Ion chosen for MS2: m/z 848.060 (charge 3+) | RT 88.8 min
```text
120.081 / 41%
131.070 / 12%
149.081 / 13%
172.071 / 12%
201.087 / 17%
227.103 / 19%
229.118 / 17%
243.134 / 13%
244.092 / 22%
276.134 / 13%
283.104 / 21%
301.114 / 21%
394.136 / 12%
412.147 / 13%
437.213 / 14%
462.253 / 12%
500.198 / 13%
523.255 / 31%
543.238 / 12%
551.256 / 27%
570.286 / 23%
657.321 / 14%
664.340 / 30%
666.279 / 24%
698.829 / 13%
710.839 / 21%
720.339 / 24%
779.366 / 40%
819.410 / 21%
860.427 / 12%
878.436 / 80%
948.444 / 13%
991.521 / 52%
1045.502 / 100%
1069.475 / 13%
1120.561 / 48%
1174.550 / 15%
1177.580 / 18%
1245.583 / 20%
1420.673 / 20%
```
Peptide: ENLNVSPDAEVEAEPEVEEDLSK (prob. 0.99)
PTMs: none
Theoretical neutral mass: 2541.1606 Da
Bond coverage: 11 of 22
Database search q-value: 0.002
Protein: Endoplasmin homolog (AXG93_4324s1130, A0A176VZX9)
Protein positions: 776-798
Organism: Marchantia polymorpha
Fragment annotation:
244.092 b2
462.253 y4
523.255 y9++
570.286 b5
657.321 b6
720.339 y6
819.410 y7
948.444 y8
1045.502 y9
1069.475 b10
1174.550 y10
1245.583 y11

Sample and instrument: Derived from Marchantia polymorpha. Digestion of the proteins employed trypsin. Acquisition: HCD on Orbitrap Exploris 480.